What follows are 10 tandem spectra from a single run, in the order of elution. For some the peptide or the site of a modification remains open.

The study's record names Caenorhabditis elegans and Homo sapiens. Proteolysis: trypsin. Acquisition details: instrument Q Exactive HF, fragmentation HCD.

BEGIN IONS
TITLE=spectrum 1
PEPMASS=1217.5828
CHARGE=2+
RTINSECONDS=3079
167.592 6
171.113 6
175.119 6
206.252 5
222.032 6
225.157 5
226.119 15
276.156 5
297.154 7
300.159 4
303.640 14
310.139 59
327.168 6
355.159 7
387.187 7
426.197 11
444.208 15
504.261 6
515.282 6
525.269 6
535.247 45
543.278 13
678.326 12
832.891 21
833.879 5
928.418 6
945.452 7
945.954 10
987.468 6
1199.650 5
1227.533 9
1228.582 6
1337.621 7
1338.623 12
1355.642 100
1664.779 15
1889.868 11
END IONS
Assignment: AVESGVPQPPDPPVQRDEEEEK selected as M+2, strong
Modifications: none; Matched intensity: 76%; Cleavages seen: 8 of 21
Explained peaks: y2 (276.156) | y11 (1355.642) | y11^2 (678.326) | y14 (1664.779) | y14^2 (832.891) | y16^2 (945.452) | b2 (171.113) | b3 (300.159) | b4 (387.187) | b5 (444.208) | b6 (543.278) | y11-18 (1337.621) | y11-17 (1338.623) | b5-18 (426.197) | b6-18 (525.269) | a6 (515.282) | internal PQ (226.119) | internal PPD (310.139) | internal PQPPD (535.247) | y16^2+i (945.954)

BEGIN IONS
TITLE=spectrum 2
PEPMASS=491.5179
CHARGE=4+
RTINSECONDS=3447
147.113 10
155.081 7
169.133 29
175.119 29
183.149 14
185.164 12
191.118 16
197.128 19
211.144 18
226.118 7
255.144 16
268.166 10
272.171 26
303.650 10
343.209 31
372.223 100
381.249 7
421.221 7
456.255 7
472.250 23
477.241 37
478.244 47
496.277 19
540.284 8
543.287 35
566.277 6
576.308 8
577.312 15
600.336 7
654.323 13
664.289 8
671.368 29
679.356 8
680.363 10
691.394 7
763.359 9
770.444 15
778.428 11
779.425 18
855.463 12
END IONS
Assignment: DRLALSQAHSLVQAEAPR selected as M+1, strong
Modifications: none; Matched intensity: 28%; Cleavages seen: 8 of 17
Explained peaks: y1 (175.119) | y2 (272.171) | y3 (343.209) | y4 (472.250) | y5 (543.287) | b4 (456.255) | b8 (855.463) | b10^2 (540.284) | y2-17 (255.144) | y6-17 (654.323)

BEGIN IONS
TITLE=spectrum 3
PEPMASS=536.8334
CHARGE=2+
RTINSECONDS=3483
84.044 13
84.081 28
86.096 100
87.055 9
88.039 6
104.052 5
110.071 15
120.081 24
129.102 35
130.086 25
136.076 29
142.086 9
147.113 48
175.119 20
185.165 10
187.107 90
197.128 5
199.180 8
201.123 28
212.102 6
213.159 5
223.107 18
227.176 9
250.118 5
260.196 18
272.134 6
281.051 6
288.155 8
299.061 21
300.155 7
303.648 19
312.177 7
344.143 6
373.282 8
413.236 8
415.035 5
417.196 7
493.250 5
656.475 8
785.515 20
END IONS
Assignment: TK(cm)EAVLLLK, moderate
Explained peaks: y1 (147.113) | y2 (260.196) | y3 (373.282) | y6 (656.475) | y7 (785.515) | b2 (288.155) | b3 (417.196) | y1-18 (129.102) | y1-17 (130.086) | internal EAV (300.155) | internal EAVL (413.236) | immonium E-18 (84.044) | immonium K-17 (84.081) | immonium L/I (86.096)

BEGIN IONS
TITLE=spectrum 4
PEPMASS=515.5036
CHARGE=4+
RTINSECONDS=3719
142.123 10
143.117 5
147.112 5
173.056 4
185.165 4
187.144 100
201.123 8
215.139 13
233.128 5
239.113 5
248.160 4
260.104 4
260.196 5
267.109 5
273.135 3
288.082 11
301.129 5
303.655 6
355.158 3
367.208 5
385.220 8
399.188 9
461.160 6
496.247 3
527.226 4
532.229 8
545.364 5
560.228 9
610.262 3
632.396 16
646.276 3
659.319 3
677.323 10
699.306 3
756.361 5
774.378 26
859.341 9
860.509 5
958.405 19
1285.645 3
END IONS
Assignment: TIVC(cam)YHPSVDIPYEHTK, strong
Modifications: carbamidomethylation on C4; Precursor mass error: -1.3 ppm; Matched intensity: 62%; Cleavages seen: 6 of 16
Explained peaks: y1 (147.112) | y2 (248.160) | y3 (385.220) | y5 (677.323) | y6 (774.378) | b2 (215.139) | y3-18 (367.208) | y4-18 (496.247) | y5-18 (659.319) | a2 (187.144) | internal HT (239.113) | internal VC(cam) (260.104) | internal EH (267.109) | internal YH-28 (273.135) | internal YH (301.129) | internal PSVD (399.188) | internal C(cam)YH (461.160) | internal PYEH (527.226) | internal VC(cam)YH (560.228)

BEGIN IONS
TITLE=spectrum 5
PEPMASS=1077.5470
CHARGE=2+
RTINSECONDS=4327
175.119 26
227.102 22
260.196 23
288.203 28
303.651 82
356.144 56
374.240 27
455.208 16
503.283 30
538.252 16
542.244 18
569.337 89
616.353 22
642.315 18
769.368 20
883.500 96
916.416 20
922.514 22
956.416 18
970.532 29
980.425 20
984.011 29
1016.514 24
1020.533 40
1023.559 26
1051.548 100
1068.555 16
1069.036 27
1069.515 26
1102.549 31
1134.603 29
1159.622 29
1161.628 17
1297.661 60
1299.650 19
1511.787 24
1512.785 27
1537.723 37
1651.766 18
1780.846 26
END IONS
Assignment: ILARDPQQEPMEEIENLK selected as M+1, strong
Modifications: none; Matched intensity: 32%; Cleavages seen: 7 of 17
Explained peaks: y2 (260.196) | y3 (374.240) | y4 (503.283) | y9 (1102.549) | b5 (569.337) | b8 (922.514) | b9 (1051.548) | b13 (1537.723) | b13^2 (769.368) | a9 (1023.559) | p-17^2 (1068.555)

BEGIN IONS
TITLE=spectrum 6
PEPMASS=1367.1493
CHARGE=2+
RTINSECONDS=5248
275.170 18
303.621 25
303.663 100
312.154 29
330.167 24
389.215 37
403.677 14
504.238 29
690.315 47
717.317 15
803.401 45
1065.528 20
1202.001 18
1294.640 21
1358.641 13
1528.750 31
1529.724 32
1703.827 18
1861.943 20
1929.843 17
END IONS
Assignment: VTEIQDWSASSPHSAAYVLWDNGAK selected as M+1, strong
Modifications: none; Matched intensity: 53%; Cleavages seen: 9 of 24
Explained peaks: y3 (275.170) | y4 (389.215) | y5 (504.238) | y6 (690.315) | y7 (803.401) | y9 (1065.528) | y12 (1294.640) | y14 (1528.750) | b3 (330.167) | b3-18 (312.154)

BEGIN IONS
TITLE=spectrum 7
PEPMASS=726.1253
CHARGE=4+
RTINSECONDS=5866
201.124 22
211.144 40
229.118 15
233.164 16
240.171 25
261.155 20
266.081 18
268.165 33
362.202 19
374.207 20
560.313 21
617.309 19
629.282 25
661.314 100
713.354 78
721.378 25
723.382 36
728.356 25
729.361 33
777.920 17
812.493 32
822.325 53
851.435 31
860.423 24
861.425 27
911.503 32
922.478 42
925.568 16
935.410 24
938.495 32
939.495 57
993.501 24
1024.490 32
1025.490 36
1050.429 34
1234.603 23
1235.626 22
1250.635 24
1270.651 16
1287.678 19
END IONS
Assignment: QVASHVGLHSASIPGILALDLC(cam)PSDTN(deam)K, very weak
Explained peaks: y7 (822.325) | y8 (935.410) | y9 (1050.429) | b13 (1287.678) | b15^2 (721.378) | b16^2 (777.920) | b13-17 (1270.651)

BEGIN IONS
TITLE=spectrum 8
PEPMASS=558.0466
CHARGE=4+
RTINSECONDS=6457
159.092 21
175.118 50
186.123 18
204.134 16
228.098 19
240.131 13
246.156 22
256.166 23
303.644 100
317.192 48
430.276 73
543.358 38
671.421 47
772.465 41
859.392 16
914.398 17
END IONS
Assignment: GKEDPWNSITSGALTGAILAAR selected as M+1, strong
Modifications: none; Matched intensity: 71%; Cleavages seen: 9 of 21
Explained peaks: y1 (175.118) | y2 (246.156) | y3 (317.192) | y4 (430.276) | y5 (543.358) | y7 (671.421) | y8 (772.465) | b2 (186.123) | b8 (914.398) | internal LAA (256.166) | immonium W (159.092)

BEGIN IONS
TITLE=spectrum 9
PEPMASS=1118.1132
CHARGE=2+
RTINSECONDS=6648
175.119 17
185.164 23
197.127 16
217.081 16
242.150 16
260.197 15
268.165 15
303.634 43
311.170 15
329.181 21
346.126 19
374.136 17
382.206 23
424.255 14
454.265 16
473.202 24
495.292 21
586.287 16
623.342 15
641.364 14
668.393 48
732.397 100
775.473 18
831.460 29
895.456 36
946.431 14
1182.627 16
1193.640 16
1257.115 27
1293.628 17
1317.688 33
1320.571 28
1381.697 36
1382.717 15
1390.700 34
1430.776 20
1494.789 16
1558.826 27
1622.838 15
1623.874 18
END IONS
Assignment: LVAGSLAGAIAQSSIYPM(ox)EVLK selected as M+1, strong
Modifications: oxidation on M18; Matched intensity: 45%; Cleavages seen: 7 of 21
Explained peaks: y2 (260.197) | y6 (732.397) | y7 (895.456) | y10 (1182.627) | y12 (1381.697) | y13 (1494.789) | y15 (1622.838) | y6-64 (668.393) | y7-64 (831.460) | y11-17 (1293.628) | a2 (185.164) | internal LAG (242.150) | internal AGSL (329.181) | internal PM(ox)E (374.136) | internal PM(ox)EVL (586.287)

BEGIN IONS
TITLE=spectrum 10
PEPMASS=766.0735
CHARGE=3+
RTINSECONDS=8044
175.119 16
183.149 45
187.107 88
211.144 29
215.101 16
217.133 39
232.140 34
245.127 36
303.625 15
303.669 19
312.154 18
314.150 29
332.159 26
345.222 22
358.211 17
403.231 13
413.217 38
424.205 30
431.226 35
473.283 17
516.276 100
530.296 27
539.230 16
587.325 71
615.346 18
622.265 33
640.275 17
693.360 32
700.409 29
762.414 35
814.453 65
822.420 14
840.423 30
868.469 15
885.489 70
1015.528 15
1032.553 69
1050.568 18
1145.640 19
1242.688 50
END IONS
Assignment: DVPFSVVYFPLFANLNQLGR, very strong
Modifications: none; Precursor mass error: -2.8 ppm; Matched intensity: 73%; Cleavages seen: 13 of 19
Explained peaks: y1 (175.119) | y2 (232.140) | y3 (345.222) | y4 (473.283) | y5 (587.325) | y6 (700.409) | y7 (814.453) | y8 (885.489) | y9 (1032.553) | y10 (1145.640) | y11 (1242.688) | b2 (215.101) | b3 (312.154) | y8-17 (868.469) | y9-17 (1015.528) | a2 (187.107) | internal PL-28 (183.149) | internal PL (211.144) | internal PF-28 (217.133) | internal PF (245.127) | internal PFS-18 (314.150) | internal PFS (332.159) | internal FPL (358.211) | internal ANLN (413.217) | internal VPFS (431.226) | internal PFSVV (530.296) | internal PFSVVY (693.360)